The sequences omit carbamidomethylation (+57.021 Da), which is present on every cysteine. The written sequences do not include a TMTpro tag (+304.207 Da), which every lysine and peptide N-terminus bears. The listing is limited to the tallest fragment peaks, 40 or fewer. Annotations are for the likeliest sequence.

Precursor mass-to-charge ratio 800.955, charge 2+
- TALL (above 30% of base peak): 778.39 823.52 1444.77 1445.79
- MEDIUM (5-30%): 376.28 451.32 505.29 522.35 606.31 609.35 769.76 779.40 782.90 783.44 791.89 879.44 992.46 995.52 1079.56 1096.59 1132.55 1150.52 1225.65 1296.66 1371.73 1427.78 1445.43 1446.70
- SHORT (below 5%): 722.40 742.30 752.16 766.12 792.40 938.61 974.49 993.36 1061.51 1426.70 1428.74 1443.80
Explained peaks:
| m/z | ion |
|---|---|
| 376.28 | b1 |
| 451.32 | y1 |
| 505.29 | b2 |
| 522.35 | y2 |
| 606.31 | b3 |
| 609.35 | y3 |
| 722.40 | y4 |
| 778.39 | b5 |
| 779.40 | b5 isotope |
| 791.89 | prec-H2O++ |
| 823.52 | y5 |
| 879.44 | b6 |
| 938.61 | y6 |
| 974.49 | b7-H2O |
| 992.46 | b7 |
| 993.36 | b7 isotope |
| 995.52 | y7 |
| 1061.51 | b8-H2O |
| 1079.56 | b8 |
| 1096.59 | y8 |
| 1132.55 | b9-H2O |
| 1150.52 | b9 |
| 1225.65 | y9 |
Best hit: AETGDTLSAK (prob. 99%)
Explained intensity: 55%

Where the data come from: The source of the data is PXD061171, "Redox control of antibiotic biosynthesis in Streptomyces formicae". Source organism: Streptomyces formicae. Sample conditions: material: whole-cell biomass; medium: SFM agar; time: 5 days growth. The digest was prepared with trypsin. For these measurements the instrument was Orbitrap Eclipse and fragmentation was done by CID. Fragments were measured at unit resolution, so match them within 0.5 m/z.